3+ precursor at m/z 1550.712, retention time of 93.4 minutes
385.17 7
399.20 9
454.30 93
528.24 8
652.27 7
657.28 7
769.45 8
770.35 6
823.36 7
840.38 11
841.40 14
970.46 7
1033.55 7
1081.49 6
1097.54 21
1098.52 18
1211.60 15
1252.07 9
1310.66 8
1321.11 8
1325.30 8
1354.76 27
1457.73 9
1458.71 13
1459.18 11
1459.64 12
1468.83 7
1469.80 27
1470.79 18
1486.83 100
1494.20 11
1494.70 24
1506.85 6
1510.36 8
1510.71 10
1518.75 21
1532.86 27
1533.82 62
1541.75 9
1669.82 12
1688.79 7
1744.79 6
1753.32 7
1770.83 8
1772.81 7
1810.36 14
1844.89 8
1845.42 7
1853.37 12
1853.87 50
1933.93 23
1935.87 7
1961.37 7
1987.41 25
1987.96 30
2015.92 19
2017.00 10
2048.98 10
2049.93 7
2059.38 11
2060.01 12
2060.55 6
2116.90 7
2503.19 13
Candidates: none found
Neutral mass: 4649.114 Da

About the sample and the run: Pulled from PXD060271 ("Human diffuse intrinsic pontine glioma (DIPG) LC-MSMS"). Sampled organism(s): Homo sapiens. Whole cell lysates pulled down with anti-Flag affinity gel; eluates run on SDS-PAGE, Coomassie-stained, all bands excised and in-gel digested; LC-MS/MS on Q Exactive HF; proteins searched against human UniProt at 1% FDR. The peptides result from digestion with trypsin. Spectra from Q Exactive HF, fragmentation method HCD.